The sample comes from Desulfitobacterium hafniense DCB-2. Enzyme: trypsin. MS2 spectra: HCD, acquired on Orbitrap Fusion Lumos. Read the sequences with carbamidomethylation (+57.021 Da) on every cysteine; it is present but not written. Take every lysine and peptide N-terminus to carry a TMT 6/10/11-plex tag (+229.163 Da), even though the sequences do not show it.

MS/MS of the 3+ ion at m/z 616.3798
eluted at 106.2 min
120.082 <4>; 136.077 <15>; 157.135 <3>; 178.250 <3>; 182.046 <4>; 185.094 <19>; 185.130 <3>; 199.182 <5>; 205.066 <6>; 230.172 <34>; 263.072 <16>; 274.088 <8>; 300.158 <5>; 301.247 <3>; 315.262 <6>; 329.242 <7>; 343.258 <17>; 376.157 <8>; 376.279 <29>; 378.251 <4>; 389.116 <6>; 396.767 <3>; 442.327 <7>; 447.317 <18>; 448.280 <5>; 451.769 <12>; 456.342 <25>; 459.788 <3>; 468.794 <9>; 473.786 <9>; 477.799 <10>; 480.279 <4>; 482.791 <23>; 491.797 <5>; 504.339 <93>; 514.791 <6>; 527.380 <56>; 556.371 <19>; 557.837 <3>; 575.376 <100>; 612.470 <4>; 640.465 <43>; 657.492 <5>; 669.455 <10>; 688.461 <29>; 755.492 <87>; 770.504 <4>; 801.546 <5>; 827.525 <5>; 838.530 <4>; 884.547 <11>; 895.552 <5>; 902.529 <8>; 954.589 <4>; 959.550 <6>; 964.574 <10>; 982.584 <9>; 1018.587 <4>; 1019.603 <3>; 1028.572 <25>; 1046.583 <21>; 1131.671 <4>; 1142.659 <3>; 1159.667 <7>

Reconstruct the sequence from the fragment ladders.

Converting the precursor at m/z 616.3798 (3+) to neutral mass gives 1846.118 Da.

For the y series, read from the C-terminus and start from water plus a proton (19.018):
y1 376.279: +357.261 = K(+229.16)
y2 447.317: +71.038 = A
y3 504.339: +57.022 = G
y4 575.376: +71.037 = A
y5 688.461: +113.085 = L/I
y6 801.546: +113.085 = L/I
Beyond the last y ion, up to the whole peptide (MH+): 1045.58 = an unassigned stretch

b series from the N-terminal end, starting value H+ (1.007):
b1 343.258: +342.251 = L/I with the terminal +229.16
b2 456.342: +113.084 = L/I
b3 527.380: +71.038 = A
b4 640.465: +113.085 = L/I
b5 755.492: +115.027 = D
b6 902.529: +147.037 = M(+15.99)
b7 959.550: +57.021 = G
b8 1046.583: +87.033 = S
b9 1159.667: +113.084 = L/I

The spectrum is assigned to IIALDM(ox)GSLIAGAK, calculated mass 1846.100 Da. The masses do not tell L from I, so that choice is not read from the ladders.

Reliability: confident, 99%
Peak annotations: IA-CO internal at 157.135 | IA internal at 185.130 | M(ox)G internal at 205.066 | cleaved tag at 230.172 | DM(ox) internal at 263.072 | ALD internal at 300.158 | a1 at 315.262 | b1 at 343.258 | LDM(ox) internal at 376.157 | y1 at 376.279 | y2 at 447.317 | b2 at 456.342 | y3 at 504.339 | b3 at 527.380 | y4 at 575.376 | a4 at 612.470 | b4 at 640.465 | y5 at 688.461 | b5 at 755.492 | y6 at 801.546 | b6-CH4SO at 838.530 | b7-CH4SO at 895.552 | b6 at 902.529 | b7 at 959.550 | b8-CH4SO at 982.584 | a8 at 1018.587 | b8-H2O at 1028.572 | b8 at 1046.583 | a9 at 1131.671 | b9 at 1159.667